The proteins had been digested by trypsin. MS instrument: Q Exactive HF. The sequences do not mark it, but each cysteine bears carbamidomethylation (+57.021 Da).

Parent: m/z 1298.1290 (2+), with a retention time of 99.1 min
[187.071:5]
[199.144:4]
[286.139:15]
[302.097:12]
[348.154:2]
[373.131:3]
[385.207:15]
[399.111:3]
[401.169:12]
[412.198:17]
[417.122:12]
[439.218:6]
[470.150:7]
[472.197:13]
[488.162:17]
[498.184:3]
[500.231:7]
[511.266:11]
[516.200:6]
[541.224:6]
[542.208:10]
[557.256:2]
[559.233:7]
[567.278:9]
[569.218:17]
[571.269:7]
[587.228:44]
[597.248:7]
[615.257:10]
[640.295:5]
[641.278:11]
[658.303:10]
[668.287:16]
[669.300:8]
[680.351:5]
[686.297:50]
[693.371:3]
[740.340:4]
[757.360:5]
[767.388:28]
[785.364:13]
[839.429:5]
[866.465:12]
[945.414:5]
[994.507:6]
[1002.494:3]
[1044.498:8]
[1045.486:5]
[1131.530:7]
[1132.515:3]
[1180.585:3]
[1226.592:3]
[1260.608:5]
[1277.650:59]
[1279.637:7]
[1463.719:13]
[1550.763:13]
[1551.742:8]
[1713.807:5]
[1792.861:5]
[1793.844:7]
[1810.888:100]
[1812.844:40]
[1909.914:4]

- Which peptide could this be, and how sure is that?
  {"VVN[Deamidated]GEDAVPYSWPWQVSLQYEK": 0.95}

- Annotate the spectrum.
  m/z 187.071: internal GE
m/z 199.144: b2+
m/z 286.139: internal DAV
m/z 302.097: internal N[Deamidated]GE
m/z 348.154: internal PYS
m/z 373.131: internal GEDA
m/z 412.198: internal PWQ
m/z 417.122: internal N[Deamidated]GED
m/z 439.218: y3+
m/z 500.231: b5+
m/z 511.266: internal PWQV
m/z 567.278: y4+
m/z 597.248: b6-H2O+
m/z 615.257: b6+
m/z 658.303: a7+
m/z 668.287: b7-H2O+
m/z 680.351: y5+
m/z 686.297: b7+
m/z 767.388: y6+
m/z 785.364: b8+
m/z 866.465: y7+
m/z 994.507: y8+
m/z 1045.486: b10+
m/z 1132.515: b11+
m/z 1180.585: y9+
m/z 1260.608: y10-NH3+
m/z 1277.650: y10+
m/z 1463.719: y11+
m/z 1550.763: y12+
m/z 1713.807: y13+
m/z 1792.861: y14-H2O+
m/z 1793.844: y14-NH3+
m/z 1810.888: y14+
m/z 1909.914: y15+

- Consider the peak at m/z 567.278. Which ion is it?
  Peak m/z 567.278 -> y4+: the last 4 residues (QYEK), charge 1+.

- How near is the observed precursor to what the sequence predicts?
  A theoretical m/z of 1298.1237 puts the error at +4.1 ppm.

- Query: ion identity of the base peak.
  What appears at m/z 1810.888 is y14+, namely the last 14 residues (PYSWPWQVSLQYEK), charge 1+.

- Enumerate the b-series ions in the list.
  b2, b5, b6, b7, b8, b10 and b11.